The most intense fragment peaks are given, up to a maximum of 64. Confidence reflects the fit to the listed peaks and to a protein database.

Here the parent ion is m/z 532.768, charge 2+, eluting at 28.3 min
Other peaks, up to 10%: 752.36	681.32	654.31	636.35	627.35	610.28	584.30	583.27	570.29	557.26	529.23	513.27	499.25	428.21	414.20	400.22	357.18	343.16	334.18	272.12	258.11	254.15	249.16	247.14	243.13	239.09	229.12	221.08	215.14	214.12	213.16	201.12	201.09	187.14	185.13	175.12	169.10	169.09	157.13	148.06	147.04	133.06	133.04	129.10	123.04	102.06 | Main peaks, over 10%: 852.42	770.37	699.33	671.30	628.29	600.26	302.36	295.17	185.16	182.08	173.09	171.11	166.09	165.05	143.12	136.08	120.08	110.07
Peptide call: AVGEAEAAAIY (prob. 99%)
Formula: C47H73N11O17
Monoisotopic mass: 1063.5186 Da
Share of listed intensity explained: 45%
Measured neutral mass: 1063.521 Da
Order not fixed by the main ion series: A1-V2, G3-E4
Assignments:
102.06	Imm-E
136.08	Imm-Y
143.12	a2
171.11	b2
182.08	y1
214.12	internal-AAA
258.11	internal-GEA
272.12	internal-AEA
295.17	y2
343.16	internal-AEAA
357.18	b4
400.22	a5
428.21	b5
557.26	b6
610.28	b7-H2O
628.29	b7
681.32	b8-H2O
699.33	b8
752.36	b9-H2O
770.37	b9

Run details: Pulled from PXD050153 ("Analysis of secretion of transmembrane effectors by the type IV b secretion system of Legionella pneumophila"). Sampled organism(s): Legionella pneumophila. The sample was digested using trypsin. Instrument: Q Exactive (fragmentation by HCD).